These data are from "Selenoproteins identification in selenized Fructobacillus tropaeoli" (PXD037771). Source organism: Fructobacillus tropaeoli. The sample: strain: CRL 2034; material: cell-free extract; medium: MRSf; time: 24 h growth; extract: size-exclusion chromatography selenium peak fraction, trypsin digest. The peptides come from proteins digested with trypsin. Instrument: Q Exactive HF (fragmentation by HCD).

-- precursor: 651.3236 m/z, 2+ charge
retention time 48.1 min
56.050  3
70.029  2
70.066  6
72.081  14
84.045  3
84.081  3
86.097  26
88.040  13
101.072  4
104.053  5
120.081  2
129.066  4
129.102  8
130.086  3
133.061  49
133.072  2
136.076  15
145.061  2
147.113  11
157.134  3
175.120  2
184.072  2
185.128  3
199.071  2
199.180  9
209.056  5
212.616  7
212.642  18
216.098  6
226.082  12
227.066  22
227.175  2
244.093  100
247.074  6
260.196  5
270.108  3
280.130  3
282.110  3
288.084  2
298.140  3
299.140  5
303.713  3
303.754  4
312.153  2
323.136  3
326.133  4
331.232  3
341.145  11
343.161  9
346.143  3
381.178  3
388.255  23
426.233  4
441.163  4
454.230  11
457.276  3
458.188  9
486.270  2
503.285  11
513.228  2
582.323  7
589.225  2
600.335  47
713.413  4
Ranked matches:
1. DQVDMLPN[Deamidated]GAIK	99%
Calculated mass: 1300.6333 Da; Error: -0.5 ppm; Intensity explained: 70%; Bonds covered: 10 of 11; Measured neutral mass: 1300.633 Da; Order not shown by the fragments: D1-Q2
Ion assignments: b2 244.093, y6 600.335, imm(L/I) 86.097, y4 388.255, b2-NH3 227.066, imm(V) 72.081, a1 88.040, b2-H2O 226.082, y5 503.285, y1 147.113, int. PN[Deamidated]GAI 454.230, int. PN[Deamidated]GA 341.145, b3 343.161, b4 458.188, y1-H2O 129.102, imm(P) 70.066, a2 216.098, int. DM 247.074, imm(M) 104.053, y2 260.196, y7 713.413, int. GA 129.066, b4-NH3 441.163, imm(Q) 101.072, b3-NH3 326.133, int. VDM 346.143, imm(K-NH3) 84.081, imm(Q-NH3) 84.045, int. PN[Deamidated]G 270.108, int. AI-CO 157.134, y3 331.232, y1-NH3 130.086, int. AI 185.128, b5 589.225